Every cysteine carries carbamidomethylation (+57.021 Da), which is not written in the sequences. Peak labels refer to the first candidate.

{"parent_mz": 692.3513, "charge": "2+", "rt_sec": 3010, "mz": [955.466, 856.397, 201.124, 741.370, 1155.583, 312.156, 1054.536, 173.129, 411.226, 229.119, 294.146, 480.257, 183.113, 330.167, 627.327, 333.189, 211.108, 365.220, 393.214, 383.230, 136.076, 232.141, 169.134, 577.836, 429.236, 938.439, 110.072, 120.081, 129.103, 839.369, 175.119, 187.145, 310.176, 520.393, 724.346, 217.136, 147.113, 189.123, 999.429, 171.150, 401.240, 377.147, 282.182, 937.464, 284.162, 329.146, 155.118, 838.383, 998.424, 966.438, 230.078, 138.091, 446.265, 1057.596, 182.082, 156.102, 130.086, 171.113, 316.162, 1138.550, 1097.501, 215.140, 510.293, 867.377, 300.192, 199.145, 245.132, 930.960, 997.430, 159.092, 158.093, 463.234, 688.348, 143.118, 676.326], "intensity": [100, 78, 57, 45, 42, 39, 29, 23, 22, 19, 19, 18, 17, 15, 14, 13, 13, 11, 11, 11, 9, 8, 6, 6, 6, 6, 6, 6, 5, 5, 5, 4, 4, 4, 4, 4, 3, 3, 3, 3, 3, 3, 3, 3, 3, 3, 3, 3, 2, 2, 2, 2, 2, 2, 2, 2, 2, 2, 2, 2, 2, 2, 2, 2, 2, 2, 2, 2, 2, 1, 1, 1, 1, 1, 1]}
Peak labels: 175.119 (y1 +R), 232.141 (y2 +G), 333.189 (y3 +T), 480.257 (y4 +F), 627.327 (y5 +F), 741.370 (y6 +N), 856.397 (y7 +D), 955.466 (y8 +V), 1054.536 (y9 +V), 1155.583 (y10 +T), 229.119 (b2 +EV), 330.167 (b3 +T), 429.236 (b4 +V), 158.093 (y1-NH3), 316.162 (y3-NH3), 463.234 (y4-NH3), 724.346 (y6-NH3), 838.383 (y7-H2O), 839.369 (y7-NH3), 937.464 (y8-H2O), 938.439 (y8-NH3), 1138.550 (y10-NH3), 211.108 (b2-H2O), 312.156 (b3-H2O), 411.226 (b4-H2O), 510.293 (b5-H2O), 201.124 (a2), 401.240 (a4), 171.150 (int VV-CO), 199.145 (int VV), 230.078 (int DN), 282.182 (int VTV-H2O), 300.192 (int VTV), 329.146 (int VDN), 377.147 (int DNF), 120.081 (imm(F))
Candidate peptides:
1. EVTVVDNFFTGR (confidence 99%)
Modified residues: none; Elemental formula: C62H94N16O20; Monoisotopic mass: 1382.6830 Da; Mass error: +3.6 ppm; Matched intensity: 75%; Source protein: UDP-glucuronic acid decarboxylase 1 (UXS1, Q8NBZ7); Protein positions: 114-125; Species: Homo sapiens; Order not shown by the fragments: E1-V2

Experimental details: The analysed material came from Homo sapiens. Fragmentation method: HCD.